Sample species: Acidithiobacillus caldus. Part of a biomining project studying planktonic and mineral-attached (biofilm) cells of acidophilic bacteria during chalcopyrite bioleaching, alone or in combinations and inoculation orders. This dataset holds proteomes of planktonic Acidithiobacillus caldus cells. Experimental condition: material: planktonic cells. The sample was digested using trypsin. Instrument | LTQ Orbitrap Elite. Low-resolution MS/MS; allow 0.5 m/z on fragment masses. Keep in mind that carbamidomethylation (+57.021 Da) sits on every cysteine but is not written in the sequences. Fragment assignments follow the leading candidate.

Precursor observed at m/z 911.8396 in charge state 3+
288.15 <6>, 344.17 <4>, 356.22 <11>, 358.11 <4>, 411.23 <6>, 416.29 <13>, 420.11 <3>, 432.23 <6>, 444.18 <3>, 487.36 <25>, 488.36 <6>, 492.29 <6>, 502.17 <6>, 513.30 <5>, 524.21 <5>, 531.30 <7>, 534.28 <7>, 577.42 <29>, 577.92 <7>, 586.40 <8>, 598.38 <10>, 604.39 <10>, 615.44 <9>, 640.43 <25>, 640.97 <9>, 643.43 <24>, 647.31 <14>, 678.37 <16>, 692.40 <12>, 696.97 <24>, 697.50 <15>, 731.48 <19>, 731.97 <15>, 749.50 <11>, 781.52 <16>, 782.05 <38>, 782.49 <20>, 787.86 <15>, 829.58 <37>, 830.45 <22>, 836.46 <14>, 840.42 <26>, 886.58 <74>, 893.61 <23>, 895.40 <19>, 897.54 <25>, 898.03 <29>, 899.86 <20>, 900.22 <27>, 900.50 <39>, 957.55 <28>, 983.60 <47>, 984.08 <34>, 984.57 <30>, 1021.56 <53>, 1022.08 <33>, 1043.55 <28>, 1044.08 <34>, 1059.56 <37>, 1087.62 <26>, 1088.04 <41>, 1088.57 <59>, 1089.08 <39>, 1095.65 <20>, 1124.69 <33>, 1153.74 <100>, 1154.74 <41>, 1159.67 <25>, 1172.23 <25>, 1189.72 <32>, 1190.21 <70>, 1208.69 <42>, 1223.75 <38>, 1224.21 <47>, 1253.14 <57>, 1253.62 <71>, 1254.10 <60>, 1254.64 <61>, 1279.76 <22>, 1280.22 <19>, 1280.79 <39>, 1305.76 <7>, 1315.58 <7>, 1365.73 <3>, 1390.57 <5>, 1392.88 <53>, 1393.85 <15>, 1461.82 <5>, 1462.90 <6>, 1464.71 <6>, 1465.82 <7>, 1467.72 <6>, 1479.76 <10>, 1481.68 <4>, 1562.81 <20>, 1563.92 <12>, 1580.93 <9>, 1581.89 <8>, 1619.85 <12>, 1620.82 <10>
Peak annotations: 1153.74 y12, 886.58 y9, 1392.88 b13, 1208.69 b11, 1154.74 y12 isotope, 1223.75 b25++, 782.05 b15-H2O++, 829.58 y8, 1189.72 y24++, 577.42 y12++, 957.55 y10, 487.36 y4, 640.43 b12++, 1159.67 b24++, 696.97 b13++, 643.43 y6, 830.45 y8 isotope, 1279.76 b12, 1095.65 b10, 731.48 b14-H2O++, 1280.22 b26++, 1393.85 b13 isotope, 416.29 y3, 356.22 b3, 1580.93 b15, 586.40 y5, 1581.89 b15 isotope, 288.15 y2, 488.36 y4 isotope, 1461.82 b14-H2O
Interpretation: ELLPVVDSLELALSTPVAGGEGVAQLR
ID confidence: 99%
Alternative assignments: nothing close
Mods: none; Bond coverage: 15 of 26; Protein match: Protein GrpE (grpE, A0A1E7YX74); Location: 76-102; Species: Acidithiobacillus caldus; Precursor neutral mass: 2732.497 Da; Stretches of unproven order: E1-L3, P4-E10, S14-T15, P16-V17, G20-E21